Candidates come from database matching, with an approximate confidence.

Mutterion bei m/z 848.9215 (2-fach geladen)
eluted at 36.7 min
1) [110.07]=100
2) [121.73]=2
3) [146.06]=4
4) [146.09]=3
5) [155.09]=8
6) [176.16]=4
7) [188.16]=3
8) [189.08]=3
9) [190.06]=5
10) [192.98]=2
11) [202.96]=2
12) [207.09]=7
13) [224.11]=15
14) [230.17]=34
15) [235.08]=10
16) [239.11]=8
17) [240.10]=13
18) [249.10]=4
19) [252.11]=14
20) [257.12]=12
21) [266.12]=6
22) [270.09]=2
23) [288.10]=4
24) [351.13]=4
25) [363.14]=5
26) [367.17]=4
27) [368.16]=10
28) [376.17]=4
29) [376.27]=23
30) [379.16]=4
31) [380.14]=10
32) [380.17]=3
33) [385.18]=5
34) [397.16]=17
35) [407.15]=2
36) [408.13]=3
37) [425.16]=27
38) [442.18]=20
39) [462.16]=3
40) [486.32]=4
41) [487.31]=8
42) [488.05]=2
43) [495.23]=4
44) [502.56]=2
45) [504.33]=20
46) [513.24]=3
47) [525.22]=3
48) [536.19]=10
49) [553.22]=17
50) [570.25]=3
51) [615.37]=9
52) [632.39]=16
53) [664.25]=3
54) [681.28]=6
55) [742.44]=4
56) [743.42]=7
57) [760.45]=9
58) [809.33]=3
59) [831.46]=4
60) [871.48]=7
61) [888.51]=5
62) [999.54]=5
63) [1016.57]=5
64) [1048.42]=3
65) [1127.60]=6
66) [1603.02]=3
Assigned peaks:
  376.27 y1
  504.33 y2
  632.39 y3
  760.45 y4
  888.51 y5
  1016.57 y6
  288.10 b2
  425.16 b3
  553.22 b4
  681.28 b5
  809.33 b6
  486.32 y2-H2O
  487.31 y2-NH3
  615.37 y3-NH3
  742.44 y4-H2O
  743.42 y4-NH3
  871.48 y5-NH3
  999.54 y6-NH3
  1127.60 y7-NH3
  270.09 b2-H2O
  407.15 b3-H2O
  408.13 b3-NH3
  536.19 b4-NH3
  664.25 b5-NH3
  1048.42 b8-NH3
  146.06 a1
  397.16 a3
  525.22 a4
  224.11 int. NH-CO
  252.11 int. NH
  257.12 int. QQ
  266.12 int. HQ
  380.17 int. NHQ
  385.18 int. QQQ
  513.24 int. QQQQ
  110.07 imm(H)
  230.17 cleaved tag
Suggested sequence: [+42.0106]-MNHQQQQQQQK[+229.1629], probability 99%
Formula: C66[13C]4H114N23[15N]O23S; Backbone bonds with an ion: 9 of 10; Protein's organism: Homo sapiens; Order not shown by the fragments: M1-N2

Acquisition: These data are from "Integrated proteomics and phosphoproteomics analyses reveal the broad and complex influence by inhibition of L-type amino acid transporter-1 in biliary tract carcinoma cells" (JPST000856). The sample is from Homo sapiens. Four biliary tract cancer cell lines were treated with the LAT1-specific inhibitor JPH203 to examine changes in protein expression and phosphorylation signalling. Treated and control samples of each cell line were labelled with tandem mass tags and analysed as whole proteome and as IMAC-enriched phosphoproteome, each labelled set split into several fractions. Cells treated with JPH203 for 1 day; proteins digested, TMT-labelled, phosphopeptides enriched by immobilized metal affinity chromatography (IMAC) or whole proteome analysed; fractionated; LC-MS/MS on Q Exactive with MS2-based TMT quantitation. Sample conditions: strain: KKU-213; material: biliary tract cancer cells; extract: whole proteome. Proteins were digested with trypsin. What were the spectra measured on? Q Exactive.